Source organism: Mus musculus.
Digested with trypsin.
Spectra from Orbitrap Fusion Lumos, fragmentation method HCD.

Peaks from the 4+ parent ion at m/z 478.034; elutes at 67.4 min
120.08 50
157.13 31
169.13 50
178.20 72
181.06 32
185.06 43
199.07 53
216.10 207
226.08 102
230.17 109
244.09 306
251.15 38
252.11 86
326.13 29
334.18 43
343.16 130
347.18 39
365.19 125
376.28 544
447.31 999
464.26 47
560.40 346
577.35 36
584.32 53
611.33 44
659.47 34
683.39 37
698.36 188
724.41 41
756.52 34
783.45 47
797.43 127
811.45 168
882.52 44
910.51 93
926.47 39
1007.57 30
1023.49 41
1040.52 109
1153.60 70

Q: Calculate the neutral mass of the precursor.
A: 1908.107 Da; that is (m/z − 1.00728) times 4.

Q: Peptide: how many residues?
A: 15 residues long.

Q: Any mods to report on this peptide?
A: Yes, specifically a TMT 6/10/11-plex tag on K15.

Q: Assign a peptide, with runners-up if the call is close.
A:
1. NEVSFVIHNLPVLAK(tmt) (near certain)

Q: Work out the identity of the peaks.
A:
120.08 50 imm(F)
157.13 31 ?
169.13 50 ?
178.20 72 ?
181.06 32 ?
185.06 43 ?
199.07 53 ?
216.10 207 a2
226.08 102 b2-H2O
230.17 109 tag ion
244.09 306 b2
251.15 38 internal IH
252.11 86 internal HN
326.13 29 b3-NH3
334.18 43 internal VSF
343.16 130 b3
347.18 39 ?
365.19 125 internal IHN
376.28 544 y1
447.31 999 y2
464.26 47 internal VIHN
560.40 346 y3
577.35 36 ?
584.32 53 ?
611.33 44 ?
659.47 34 y4
683.39 37 ?
698.36 188 ?
724.41 41 ?
756.52 34 y5
783.45 47 ?
797.43 127 ?
811.45 168 ?
882.52 44 ?
910.51 93 ?
926.47 39 b8
1007.57 30 ?
1023.49 41 b9-NH3
1040.52 109 b9
1153.60 70 b10

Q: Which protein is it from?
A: Selenide, water dikinase 1 (Sephs1, Q8BH69), residues 284 to 298.